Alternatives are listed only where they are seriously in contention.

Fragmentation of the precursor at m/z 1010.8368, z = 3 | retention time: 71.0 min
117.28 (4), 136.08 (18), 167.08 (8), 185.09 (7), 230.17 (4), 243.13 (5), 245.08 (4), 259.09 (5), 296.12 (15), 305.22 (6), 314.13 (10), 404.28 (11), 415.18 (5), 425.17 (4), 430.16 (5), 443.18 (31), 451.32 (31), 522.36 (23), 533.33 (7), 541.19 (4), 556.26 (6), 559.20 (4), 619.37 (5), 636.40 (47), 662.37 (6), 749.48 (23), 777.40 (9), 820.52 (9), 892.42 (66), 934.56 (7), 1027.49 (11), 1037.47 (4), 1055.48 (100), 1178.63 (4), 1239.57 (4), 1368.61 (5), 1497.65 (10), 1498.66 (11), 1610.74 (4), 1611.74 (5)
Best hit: (tmtpro)-VEEDDYPSEELLEDENAINAK(tmtpro)
Probability: 99%
Mods: a TMTpro tag on the N-terminus and a TMTpro tag on K21 | Theoretical neutral mass: 3029.4850 Da | Order not fixed by the main ion series: P7-S8, L12-E13, D14-E15
Matched peaks: y1 = 451.32; y2 = 522.36; y3 = 636.40; y4 = 749.48; y5 = 820.52; y6 = 934.56; y8 = 1178.63; b1 = 404.28; b2 = 533.33; b3 = 662.37; b4 = 777.40; b5 = 892.42; b6 = 1055.48; b8 = 1239.57; b9 = 1368.61; b10 = 1497.65; b11 = 1610.74; y3-NH3 = 619.37; b6-H2O = 1037.47; a6 = 1027.49; internal-PS-H2O = 167.08; internal-PS = 185.09; internal-EL = 243.13; internal-ED = 245.08; internal-EE = 259.09; internal-PSE-H2O = 296.12; internal-PSE = 314.13; internal-DENA = 430.16; internal-PSEE = 443.18; internal-PSEEL = 556.26; Y immonium = 136.08; intact tag = 305.22; b10 isotope = 1498.66; b11 isotope = 1611.74

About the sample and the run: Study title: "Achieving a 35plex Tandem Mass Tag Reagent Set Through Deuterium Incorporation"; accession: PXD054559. The sample is from Homo sapiens. The study extends TMTpro isobaric tagging to a 35-plex set by adding deuterium-containing reporter variants, normalising non-deuterated and deuterated channels as separate sub-plexes joined by a bridge channel. The approach was applied to compare protein expression between human cell lines and to a cysteine chemoproteomics experiment for compounds binding Pin1 cysteine-113. Sample details: material: cells. Cleavage enzyme: trypsin. Peptides were fragmented with HCD.